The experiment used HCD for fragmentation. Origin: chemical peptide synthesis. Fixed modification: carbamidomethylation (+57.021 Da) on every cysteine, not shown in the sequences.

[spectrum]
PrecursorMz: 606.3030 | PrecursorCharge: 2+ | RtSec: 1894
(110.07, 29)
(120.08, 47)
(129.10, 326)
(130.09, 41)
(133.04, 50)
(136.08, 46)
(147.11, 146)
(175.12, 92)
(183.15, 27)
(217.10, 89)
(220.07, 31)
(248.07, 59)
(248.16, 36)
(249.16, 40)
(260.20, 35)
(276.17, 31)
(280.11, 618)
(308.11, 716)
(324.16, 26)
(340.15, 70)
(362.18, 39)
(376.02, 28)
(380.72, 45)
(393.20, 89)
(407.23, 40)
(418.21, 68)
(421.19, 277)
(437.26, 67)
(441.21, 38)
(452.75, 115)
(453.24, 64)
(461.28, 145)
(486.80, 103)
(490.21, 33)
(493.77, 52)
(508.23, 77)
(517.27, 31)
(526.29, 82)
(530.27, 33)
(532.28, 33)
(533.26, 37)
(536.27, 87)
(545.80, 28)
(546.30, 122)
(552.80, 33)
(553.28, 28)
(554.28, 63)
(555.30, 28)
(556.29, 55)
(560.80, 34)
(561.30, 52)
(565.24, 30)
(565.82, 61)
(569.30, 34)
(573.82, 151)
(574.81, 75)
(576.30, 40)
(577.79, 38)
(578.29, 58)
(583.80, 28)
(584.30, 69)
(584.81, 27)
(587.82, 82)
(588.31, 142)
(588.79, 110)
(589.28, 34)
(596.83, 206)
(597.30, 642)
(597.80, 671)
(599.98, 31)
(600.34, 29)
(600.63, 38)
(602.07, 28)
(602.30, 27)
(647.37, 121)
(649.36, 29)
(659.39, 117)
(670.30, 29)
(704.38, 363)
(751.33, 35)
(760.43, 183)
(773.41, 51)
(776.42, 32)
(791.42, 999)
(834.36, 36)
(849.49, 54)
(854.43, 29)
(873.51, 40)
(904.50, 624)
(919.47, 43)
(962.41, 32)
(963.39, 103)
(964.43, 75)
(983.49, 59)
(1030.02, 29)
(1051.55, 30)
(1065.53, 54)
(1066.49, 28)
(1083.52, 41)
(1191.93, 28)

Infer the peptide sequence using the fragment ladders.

Converting the precursor at m/z 606.3030 (2+) to neutral mass gives 1210.591 Da.

The y-ion series, read from the C-terminus, with a start of 19.018 (water plus a proton):
y1 147.11: +128.09 = K
y2 248.16: +101.05 = T
y4 461.28: +213.12 = a gap consistent with G + R, or N + V
y5 647.37: +186.09 = W
y6 704.38: +57.01 = G
y7 791.42: +87.04 = S
y8 904.50: +113.08 = L/I
Beyond the last y ion, up to the whole peptide (MH+): 307.10 = a gap consistent with C(+57.02) + F

The b series goes from the N-terminus, and its starting value is a proton (1.007):
b2 308.11: +307.10 = a gap consistent with C(+57.02) + F
b3 421.19: +113.08 = L/I
b4 508.23: +87.04 = S
b5 565.24: +57.01 = G

Putting the steps together: <307.10>LSGW<213.12>TK. This is not a full sequence. Read L as L or I.

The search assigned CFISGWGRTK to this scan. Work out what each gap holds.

307.10: C[Carbamidomethyl]F, 307.099 by calculation
213.12: GR, 213.123 by calculation
The peptide's calculated mass is 1210.592 Da.

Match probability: 99%
Marked peaks:
* 120.08 = Imm-F
* 129.10 = y1-H2O
* 130.09 = y1-NH3
* 133.04 = a1
* 147.11 = y1
* 248.16 = y2
* 280.11 = a2
* 308.11 = b2
* 393.20 = a3
* 421.19 = b3
* 452.75 = y8^2
* 461.28 = y4
* 490.21 = b4-H2O
* 508.23 = b4
* 526.29 = y9^2
* 565.24 = b5
* 597.30 = precursor-H2O^2
* 647.37 = y5
* 704.38 = y6
* 773.41 = y7-H2O
* 791.42 = y7
* 904.50 = y8